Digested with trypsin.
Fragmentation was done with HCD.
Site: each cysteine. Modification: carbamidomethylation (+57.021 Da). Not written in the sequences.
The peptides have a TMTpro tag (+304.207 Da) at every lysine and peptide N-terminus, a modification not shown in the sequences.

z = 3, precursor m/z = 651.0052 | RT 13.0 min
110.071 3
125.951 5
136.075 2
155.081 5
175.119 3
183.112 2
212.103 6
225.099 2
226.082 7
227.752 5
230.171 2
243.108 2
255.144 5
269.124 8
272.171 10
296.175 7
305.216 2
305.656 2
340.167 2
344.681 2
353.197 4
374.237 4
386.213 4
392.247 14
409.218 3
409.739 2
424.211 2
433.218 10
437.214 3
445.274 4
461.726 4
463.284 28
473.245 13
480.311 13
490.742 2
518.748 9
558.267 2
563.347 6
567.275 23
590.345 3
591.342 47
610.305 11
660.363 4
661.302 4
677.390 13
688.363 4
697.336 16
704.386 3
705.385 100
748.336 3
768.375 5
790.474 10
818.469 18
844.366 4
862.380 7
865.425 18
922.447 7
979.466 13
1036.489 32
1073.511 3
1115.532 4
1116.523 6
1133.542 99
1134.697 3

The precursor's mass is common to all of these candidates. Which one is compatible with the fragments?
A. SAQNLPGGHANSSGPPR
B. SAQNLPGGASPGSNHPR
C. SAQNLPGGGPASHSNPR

Choice C (SAQNLPGGGPASHSNPR).

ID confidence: firm, 99%
Fragment assignments:
ion	m/z
imm H	110.071
internal PG	155.081
y1	175.119
internal NP	212.103
internal SH	225.099
internal QN	243.108
y2-17	255.144
internal PGGG	269.124
y2	272.171
intact tag	305.216
y5(2+)	305.656
y6-18(2+)	340.167
y3	386.213
b1	392.247
y8-18(2+)	424.211
y8(2+)	433.218
internal PGGGPA	437.214
b2-18	445.274
y9(2+)	461.726
b2	463.284
y4	473.245
y11(2+)	518.748
y12-18(2+)	558.267
a3	563.347
y12(2+)	567.275
b3	591.342
y5	610.305
a4	677.390
b4-17	688.363
y6	697.336
b4	705.385
y7	768.375
a5	790.474
b5	818.469
y8	865.425
y9	922.447
y10	979.466
y11	1036.489
y12-18	1115.532
y12-17	1116.523
y12	1133.542